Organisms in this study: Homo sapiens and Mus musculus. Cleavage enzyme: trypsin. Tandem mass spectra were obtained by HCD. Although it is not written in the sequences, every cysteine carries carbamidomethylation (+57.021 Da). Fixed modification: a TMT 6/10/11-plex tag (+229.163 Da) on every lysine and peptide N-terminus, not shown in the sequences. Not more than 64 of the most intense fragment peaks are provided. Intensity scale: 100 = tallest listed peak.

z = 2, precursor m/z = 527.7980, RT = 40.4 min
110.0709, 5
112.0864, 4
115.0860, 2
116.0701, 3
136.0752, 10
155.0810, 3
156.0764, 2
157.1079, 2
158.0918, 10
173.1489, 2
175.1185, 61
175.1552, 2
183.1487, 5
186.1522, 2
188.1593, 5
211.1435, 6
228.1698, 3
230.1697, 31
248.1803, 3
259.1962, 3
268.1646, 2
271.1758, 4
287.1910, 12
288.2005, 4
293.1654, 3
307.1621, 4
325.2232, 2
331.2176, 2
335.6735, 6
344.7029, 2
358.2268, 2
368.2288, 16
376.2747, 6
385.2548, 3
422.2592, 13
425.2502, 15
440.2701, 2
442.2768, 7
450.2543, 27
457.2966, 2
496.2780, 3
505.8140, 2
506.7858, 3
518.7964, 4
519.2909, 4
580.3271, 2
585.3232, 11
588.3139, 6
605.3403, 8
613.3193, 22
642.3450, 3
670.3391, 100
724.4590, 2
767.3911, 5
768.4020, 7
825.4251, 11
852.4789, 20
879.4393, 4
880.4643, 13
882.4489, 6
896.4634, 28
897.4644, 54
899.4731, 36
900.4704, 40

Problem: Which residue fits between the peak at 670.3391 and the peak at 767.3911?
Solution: Here the gap is 97.0520, a match for proline (P) with its residue mass of 97.0528.

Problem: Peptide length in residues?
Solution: The peptide has 7 residues.

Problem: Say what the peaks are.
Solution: y1 +R (175.1185); y2 +L (288.2005); y3 +P (385.2548); y4 +G (442.2768); y5 +Y (605.3403); y6 +Y (768.4020); b1 +G (287.1910); b2 +Y (450.2543); b3 +Y (613.3193); b4 +G (670.3391); b5 +P (767.3911); y1-H2O (157.1079); y1-NH3 (158.0918); y2-NH3 (271.1758); y3-NH3 (368.2288); y4-NH3 (425.2502); y5-NH3 (588.3139); a1 (259.1962); a2 (422.2592); a3 (585.3232); a4 (642.3450); parent-H2O^2 (518.7964); int(GP) (155.0810); int(PL-CO) (183.1487); int(PL) (211.1435); int(GPL) (268.1646); imm. R-NH3 (112.0864); imm. Y (136.0752); tag ion (230.1697)

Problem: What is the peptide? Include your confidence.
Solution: {"GYYGPLR": "very high, 99%"}

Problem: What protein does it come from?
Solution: Serine/arginine-rich splicing factor 3 (SRSF3, P84103, Homo sapiens), residues 31 to 37.

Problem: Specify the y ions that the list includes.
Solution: y1, y2, y3, y4, y5 and y6.

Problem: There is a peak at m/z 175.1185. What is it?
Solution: m/z 175.1185: y1, the last residue (R), charge 1+.

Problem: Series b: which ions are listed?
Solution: b1, b2, b3, b4 and b5.